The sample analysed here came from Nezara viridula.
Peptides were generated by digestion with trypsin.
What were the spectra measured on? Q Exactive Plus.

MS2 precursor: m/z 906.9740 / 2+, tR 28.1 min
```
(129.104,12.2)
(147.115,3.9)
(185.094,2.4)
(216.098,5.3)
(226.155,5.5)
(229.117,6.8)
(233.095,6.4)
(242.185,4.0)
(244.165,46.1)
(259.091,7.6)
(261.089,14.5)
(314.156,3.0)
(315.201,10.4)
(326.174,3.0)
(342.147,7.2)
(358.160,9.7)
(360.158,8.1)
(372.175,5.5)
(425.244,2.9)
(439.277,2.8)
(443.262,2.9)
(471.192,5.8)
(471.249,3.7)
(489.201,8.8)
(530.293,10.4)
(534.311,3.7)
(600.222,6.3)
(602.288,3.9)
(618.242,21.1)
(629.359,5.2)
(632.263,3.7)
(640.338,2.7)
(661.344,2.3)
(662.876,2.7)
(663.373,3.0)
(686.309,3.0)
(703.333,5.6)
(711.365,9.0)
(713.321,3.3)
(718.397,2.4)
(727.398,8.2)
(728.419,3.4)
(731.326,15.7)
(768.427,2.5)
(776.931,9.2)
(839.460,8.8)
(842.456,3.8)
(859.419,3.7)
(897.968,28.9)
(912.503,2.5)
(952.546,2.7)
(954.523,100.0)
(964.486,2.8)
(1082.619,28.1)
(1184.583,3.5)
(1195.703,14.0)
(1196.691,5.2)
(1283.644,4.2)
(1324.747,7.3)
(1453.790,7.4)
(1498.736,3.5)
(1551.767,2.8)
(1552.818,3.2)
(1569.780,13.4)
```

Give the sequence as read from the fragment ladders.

Precursor neutral mass is 1811.933 Da (m/z 906.9740, charge state 2+).

From a start of water plus a proton (19.018), the y ions read from the C-terminal end:
y1 147.115: +128.097 = K
y2 244.165: +97.050 = P
y3 315.201: +71.036 = A
y4 443.262: +128.061 = Q
y5 530.293: +87.031 = S
y6 629.359: +99.066 = V
y ion 954.523: +325.164 = a gap (residues unknown)
y ion 1082.619: +128.096 = K
y ion 1195.703: +113.084 = L/I
y ion 1324.747: +129.044 = E
y ion 1453.790: +129.043 = E
End of the y ladder to MH+: 359.15 = a gap (residues unknown)

b series, reading in from the N-terminus, initial value a proton (1.007):
b2 261.089: +260.082 = a gap that may be E + M (this step gives no order)
b3 360.158: +99.069 = V
b4 489.201: +129.043 = E
b5 618.242: +129.041 = E
b6 731.326: +113.084 = L/I
b7 859.419: +128.093 = K
b ion 1184.583: +325.164 = a gap (residues unknown)
b ion 1283.644: +99.061 = V
b ion 1498.736: +215.092 = a gap that may be N + T, or Q + S (this step gives no order)
b ion 1569.780: +71.044 = A
What remains between the final b ion and the whole peptide (MH+, less water)? 225.15 = a gap that may be K + P (this step gives no order)

Sequence with mass gaps: <260.082>VEELK<325.164>VSQAPK. Each L may be isoleucine.

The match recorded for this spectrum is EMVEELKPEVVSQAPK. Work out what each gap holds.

260.082: EM, 260.083 by calculation
325.164: PEV, 325.164 by calculation
Calculated mass 1811.934 Da; observed 1811.933 Da.

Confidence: 99%
Assignments: 147.115 -> y1+, 216.098 -> int(SQ), 226.155 -> y2-H2O+, 229.117 -> int(VE), 233.095 -> a2+, 242.185 -> int(LK), 244.165 -> y2+, 259.091 -> int(EE), 261.089 -> b2+, 315.201 -> y3+, 342.147 -> b3-H2O+, 358.160 -> int(VEE), 360.158 -> b3+, 372.175 -> int(EEL), 443.262 -> y4+, 471.192 -> b4-H2O+, 489.201 -> b4+, 530.293 -> y5+, 618.242 -> b5+, 629.359 -> y6+, 662.876 -> y12++, 663.373 -> y12++ 13C, 703.333 -> a6+, 713.321 -> b6-H2O+, 718.397 -> y13-H2O++, 727.398 -> y13++, 731.326 -> b6+, 776.931 -> y14++, 839.460 -> y8-H2O+, 842.456 -> y15++, 859.419 -> b7+, 897.968 -> prec-H2O++, 954.523 -> y9+, 1082.619 -> y10+, 1184.583 -> b10+, 1195.703 -> y11+, 1283.644 -> b11+, 1324.747 -> y12+, 1453.790 -> y13+, 1498.736 -> b13+, 1551.767 -> b14-H2O+, 1569.780 -> b14+